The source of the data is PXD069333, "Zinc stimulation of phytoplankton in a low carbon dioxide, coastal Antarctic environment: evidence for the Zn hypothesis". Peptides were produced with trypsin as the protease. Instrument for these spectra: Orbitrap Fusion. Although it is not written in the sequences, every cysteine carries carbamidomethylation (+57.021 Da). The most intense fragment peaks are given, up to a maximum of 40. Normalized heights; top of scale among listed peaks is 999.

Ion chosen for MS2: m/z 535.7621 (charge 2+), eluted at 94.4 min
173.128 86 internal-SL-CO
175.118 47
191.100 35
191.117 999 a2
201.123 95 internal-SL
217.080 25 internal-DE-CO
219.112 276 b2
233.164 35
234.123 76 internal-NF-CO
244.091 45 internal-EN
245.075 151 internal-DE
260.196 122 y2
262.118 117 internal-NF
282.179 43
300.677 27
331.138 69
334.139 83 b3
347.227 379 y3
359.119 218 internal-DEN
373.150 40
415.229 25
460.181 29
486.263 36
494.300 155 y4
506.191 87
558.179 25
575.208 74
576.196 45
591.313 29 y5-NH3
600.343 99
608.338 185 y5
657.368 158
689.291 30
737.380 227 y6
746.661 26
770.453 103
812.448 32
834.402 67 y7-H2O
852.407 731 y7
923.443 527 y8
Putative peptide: FADENFSLK (0.99)
Formula: C49H71N11O16 | Calculated mass: 1069.5080 Da | Error: +1.5 ppm | Explained intensity: 81% | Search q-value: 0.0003 | Order not fixed by the main ion series: L8-K9